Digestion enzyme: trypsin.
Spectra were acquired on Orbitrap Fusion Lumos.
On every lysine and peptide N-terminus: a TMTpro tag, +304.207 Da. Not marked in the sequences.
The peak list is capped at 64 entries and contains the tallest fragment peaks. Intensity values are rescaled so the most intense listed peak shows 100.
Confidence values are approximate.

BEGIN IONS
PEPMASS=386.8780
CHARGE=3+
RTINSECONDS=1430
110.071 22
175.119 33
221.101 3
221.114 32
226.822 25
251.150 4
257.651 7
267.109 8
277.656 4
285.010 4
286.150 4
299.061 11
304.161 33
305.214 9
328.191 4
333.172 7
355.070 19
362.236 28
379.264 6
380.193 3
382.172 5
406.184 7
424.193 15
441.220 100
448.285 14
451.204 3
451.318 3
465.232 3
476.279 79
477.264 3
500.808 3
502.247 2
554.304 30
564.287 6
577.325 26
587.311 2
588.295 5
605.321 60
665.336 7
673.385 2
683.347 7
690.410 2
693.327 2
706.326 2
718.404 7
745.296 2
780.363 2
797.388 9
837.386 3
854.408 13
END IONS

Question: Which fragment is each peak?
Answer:
  441.22 y3
  476.28 b2
  605.32 b3
  304.16 y2
  175.12 y1
  221.11 y3++
  554.30 y4
  362.24 b1
  577.33 a3
  110.07 immonium H
  424.19 y3-NH3
  448.29 a2
  797.39 y6
  305.21 whole tag
  267.11 int HE
  333.17 y5-H2O++
  718.40 b4
  683.35 y5
  665.34 y5-H2O
  588.30 b3-NH3
  277.66 y4++
  286.15 y2-H2O
  251.15 int LH
  380.19 int ELH
  690.41 a4
  780.36 y6-NH3
  587.31 b3-H2O

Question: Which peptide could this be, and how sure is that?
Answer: {"GNELHER": 0.99}

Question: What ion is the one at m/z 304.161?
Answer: m/z: 304.161 | Ion: y2 | Description: the last 2 residues (ER), charge 1+

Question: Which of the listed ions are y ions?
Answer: y1, y2, y3, y4, y5 and y6.